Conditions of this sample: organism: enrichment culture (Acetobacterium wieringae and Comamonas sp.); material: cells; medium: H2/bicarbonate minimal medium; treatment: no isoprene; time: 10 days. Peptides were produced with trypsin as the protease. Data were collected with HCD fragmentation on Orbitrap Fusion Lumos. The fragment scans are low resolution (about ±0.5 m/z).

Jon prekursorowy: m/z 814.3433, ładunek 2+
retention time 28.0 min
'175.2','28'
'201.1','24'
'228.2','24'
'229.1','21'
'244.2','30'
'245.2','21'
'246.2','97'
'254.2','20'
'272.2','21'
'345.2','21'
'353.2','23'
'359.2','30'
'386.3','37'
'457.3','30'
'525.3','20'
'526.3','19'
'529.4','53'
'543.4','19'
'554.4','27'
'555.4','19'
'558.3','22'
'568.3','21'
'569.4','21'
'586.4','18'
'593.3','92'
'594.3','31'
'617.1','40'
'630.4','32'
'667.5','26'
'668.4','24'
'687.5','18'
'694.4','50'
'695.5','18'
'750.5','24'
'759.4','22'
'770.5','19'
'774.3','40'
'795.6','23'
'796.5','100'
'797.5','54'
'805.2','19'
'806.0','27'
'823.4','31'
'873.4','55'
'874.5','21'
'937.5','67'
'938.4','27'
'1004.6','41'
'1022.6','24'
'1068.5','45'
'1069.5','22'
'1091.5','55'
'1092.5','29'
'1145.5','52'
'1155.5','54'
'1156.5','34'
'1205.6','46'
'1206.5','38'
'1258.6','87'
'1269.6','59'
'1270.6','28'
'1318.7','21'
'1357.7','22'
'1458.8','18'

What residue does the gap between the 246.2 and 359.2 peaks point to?
The match is leucine or isoleucine (L/I): gap 113.0, residue mass 113.1.

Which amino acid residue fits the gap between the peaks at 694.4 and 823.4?
Observed 129.0, residue mass 129.0, matched to glutamate (E).

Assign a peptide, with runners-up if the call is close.
MNLNSMNETPM[+15.9949]SSR, confident, 99%

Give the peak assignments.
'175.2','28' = y1+
'201.1','24' = n/a
'228.2','24' = b2-H2O+
'229.1','21' = n/a
'244.2','30' = y2-H2O+
'245.2','21' = n/a
'246.2','97' = b2+
'254.2','20' = n/a
'272.2','21' = n/a
'345.2','21' = n/a
'353.2','23' = n/a
'359.2','30' = b3+
'386.3','37' = n/a
'457.3','30' = n/a
'525.3','20' = n/a
'526.3','19' = n/a
'529.4','53' = n/a
'543.4','19' = b5-NH3+
'554.4','27' = n/a
'555.4','19' = n/a
'558.3','22' = n/a
'568.3','21' = n/a
'569.4','21' = y10-H2O++
'586.4','18' = n/a
'593.3','92' = y5+
'594.3','31' = y5+ 13C
'617.1','40' = n/a
'630.4','32' = n/a
'667.5','26' = n/a
'668.4','24' = n/a
'687.5','18' = n/a
'694.4','50' = y6+
'695.5','18' = y6+ 13C
'750.5','24' = n/a
'759.4','22' = n/a
'770.5','19' = n/a
'774.3','40' = n/a
'795.6','23' = n/a
'796.5','100' = n/a
'797.5','54' = n/a
'805.2','19' = n/a
'806.0','27' = n/a
'823.4','31' = y7+
'873.4','55' = n/a
'874.5','21' = n/a
'937.5','67' = y8+
'938.4','27' = y8+ 13C
'1004.6','41' = n/a
'1022.6','24' = n/a
'1068.5','45' = y9+
'1069.5','22' = y9+ 13C
'1091.5','55' = n/a
'1092.5','29' = n/a
'1145.5','52' = n/a
'1155.5','54' = y10+
'1156.5','34' = y10+ 13C
'1205.6','46' = n/a
'1206.5','38' = n/a
'1258.6','87' = n/a
'1269.6','59' = y11+
'1270.6','28' = y11+ 13C
'1318.7','21' = n/a
'1357.7','22' = n/a
'1458.8','18' = n/a

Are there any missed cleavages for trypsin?
No.

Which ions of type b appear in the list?
b2 and b3.

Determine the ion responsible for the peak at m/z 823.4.
Ion: y7+. m/z: 823.4. Corresponds to the last 7 residues (ETPMSSR), charge 1+.

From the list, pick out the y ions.
y1, y5, y6, y7, y8, y9, y10 and y11.